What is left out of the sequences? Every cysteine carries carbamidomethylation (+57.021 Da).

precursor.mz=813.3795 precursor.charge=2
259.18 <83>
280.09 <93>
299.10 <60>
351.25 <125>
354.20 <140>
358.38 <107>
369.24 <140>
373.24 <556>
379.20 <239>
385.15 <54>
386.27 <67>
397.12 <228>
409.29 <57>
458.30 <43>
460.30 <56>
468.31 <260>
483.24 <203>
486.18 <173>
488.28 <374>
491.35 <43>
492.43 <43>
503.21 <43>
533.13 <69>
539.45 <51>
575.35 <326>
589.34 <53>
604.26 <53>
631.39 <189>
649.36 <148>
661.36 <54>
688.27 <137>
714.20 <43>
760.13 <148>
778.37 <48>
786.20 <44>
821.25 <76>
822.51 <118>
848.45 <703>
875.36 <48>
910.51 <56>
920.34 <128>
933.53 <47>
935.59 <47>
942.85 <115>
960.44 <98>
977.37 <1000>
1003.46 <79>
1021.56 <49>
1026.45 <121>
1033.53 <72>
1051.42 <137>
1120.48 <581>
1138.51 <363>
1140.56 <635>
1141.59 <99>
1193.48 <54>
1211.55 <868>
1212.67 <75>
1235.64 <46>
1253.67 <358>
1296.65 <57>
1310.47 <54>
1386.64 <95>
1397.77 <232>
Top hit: EVSVAYECLSDPEK
How sure: 99%
Other candidates: none
Mods: only the fixed ones; Precursor error: +9.5 ppm; Backbone bonds with an ion: 9 of 13; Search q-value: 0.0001; Precursor neutral mass: 1624.744 Da
Matched peaks: 977.37 y8+; 1211.55 y10+; 848.45 y7+; 1140.56 y9+; 1120.48 b10-H2O+; 373.24 y3+; 488.28 y4+; 1138.51 b10+; 1253.67 b11+; 575.35 y5+; 468.31 b5-H2O+; 1397.77 y12+; 397.12 b4-H2O+; 631.39 b6-H2O+; 486.18 b5+; 649.36 b6+; 688.27 y6+; 1051.42 b9+; 920.34 b8-H2O+; 1141.59 y9+ isotope; 960.44 y8-NH3+; 259.18 y2-NH3+; 1212.67 y10+ isotope; 1033.53 b9-H2O+; 910.51 a8+; 1193.48 y10-H2O+; 778.37 b7+; 1235.64 b11-H2O+; 458.30 a5+

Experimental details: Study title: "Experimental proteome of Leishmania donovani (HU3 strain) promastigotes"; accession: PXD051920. The sample comes from Leishmania donovani. Conditions of this sample: strain: HU3; material: promastigote cells; time: mid-logarithmic growth phase; medium: RPMI with 10% fetal bovine serum and hemin. Proteins were digested with trypsin. The instrument in this experiment was LTQ Orbitrap Velos. MS2 resolution: low (0.5 m/z tolerance).